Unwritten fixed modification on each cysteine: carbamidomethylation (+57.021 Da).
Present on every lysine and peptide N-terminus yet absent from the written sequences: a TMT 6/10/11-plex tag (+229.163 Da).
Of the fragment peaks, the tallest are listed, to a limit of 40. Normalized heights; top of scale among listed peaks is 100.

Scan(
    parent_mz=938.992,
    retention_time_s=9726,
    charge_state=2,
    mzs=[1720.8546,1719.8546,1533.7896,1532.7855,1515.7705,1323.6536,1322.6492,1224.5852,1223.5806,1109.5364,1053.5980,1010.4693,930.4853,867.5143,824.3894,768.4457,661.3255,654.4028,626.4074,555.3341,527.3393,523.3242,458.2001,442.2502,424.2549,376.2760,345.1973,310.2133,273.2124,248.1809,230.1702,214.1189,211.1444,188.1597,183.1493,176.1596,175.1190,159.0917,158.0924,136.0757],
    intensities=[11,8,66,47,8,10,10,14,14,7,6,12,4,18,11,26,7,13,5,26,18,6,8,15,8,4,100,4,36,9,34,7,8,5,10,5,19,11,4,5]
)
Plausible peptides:
#1 DPIVNVWYSVNGER (confidence 99%)
Calculated mass: 1875.9682 Da
Cleavages seen: 9 of 13
From protein: Eukaryotic translation initiation factor 3 subunit I (EIF3I, Q13347)
Residues: 31-44
Species: Homo sapiens
Order not shown by the fragments: S9-E13
Peak assignments: 136.0757 -> imm(Y), 158.0924 -> y1-NH3, 159.0917 -> imm(W), 175.1190 -> y1, 183.1493 -> internal PI-CO, 211.1444 -> internal PI, 214.1189 -> internal VN, 230.1702 -> whole tag, 310.2133 -> internal PIV, 345.1973 -> b1, 424.2549 -> internal PIVN, 442.2502 -> b2, 458.2001 -> y4-NH3, 523.3242 -> internal PIVNV, 527.3393 -> a3, 555.3341 -> b3, 626.4074 -> a4, 654.4028 -> b4, 661.3255 -> y6, 768.4457 -> b5, 824.3894 -> y7, 867.5143 -> b6, 930.4853 -> parent-NH3²⁺, 1010.4693 -> y8, 1053.5980 -> b7, 1109.5364 -> y9, 1223.5806 -> y10, 1224.5852 -> y10 13C, 1322.6492 -> y11, 1323.6536 -> y11 13C, 1515.7705 -> y13-NH3, 1532.7855 -> y13, 1533.7896 -> y13 13C

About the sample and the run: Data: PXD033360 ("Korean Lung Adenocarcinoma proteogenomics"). This one is from Homo sapiens. The sample: material: lung tissue; clinical group: never-smoker lung adenocarcinoma without EGFR or ALK alteration; extract: tryptic peptides, high-pH reversed-phase fraction, global proteome; fraction: 3. Enzyme used for proteolysis: trypsin. Which instrument and fragmentation? Q Exactive and HCD.